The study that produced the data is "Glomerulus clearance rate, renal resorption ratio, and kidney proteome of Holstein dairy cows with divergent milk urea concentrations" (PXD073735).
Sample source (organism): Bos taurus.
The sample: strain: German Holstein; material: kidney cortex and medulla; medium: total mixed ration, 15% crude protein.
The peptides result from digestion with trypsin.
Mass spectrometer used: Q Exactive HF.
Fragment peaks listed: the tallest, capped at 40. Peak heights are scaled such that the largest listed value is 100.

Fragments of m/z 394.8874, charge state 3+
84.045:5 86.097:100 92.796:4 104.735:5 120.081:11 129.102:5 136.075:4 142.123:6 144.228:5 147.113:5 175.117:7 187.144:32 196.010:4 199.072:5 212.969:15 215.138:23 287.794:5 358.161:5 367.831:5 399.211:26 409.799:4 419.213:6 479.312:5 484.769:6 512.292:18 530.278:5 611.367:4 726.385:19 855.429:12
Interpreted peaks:
y1 +R	175.117
y3 +SH	399.211
y4 +I	512.292
y5 +V	611.367
y6 +D	726.385
y7 +E	855.429
y8(2+) +L	484.769
b2 +IT	215.138
y7-18(2+)	419.213
a2	187.144
int(LED)	358.161
immonium E-18	84.045
immonium L/I	86.097
Call: ITLEDVISHR
Posterior probability: 99%
Elemental formula: C51H87N15O17 | Intensity explained: 74% | Bonds covered: 7 of 9 | Source protein: IQ motif containing GTPase activating protein 2 (IQGAP2, A0AAA9TLU6) | Position in protein: 844-853 | Species: Bos taurus | Order not shown by the fragments: I1-T2, S8-H9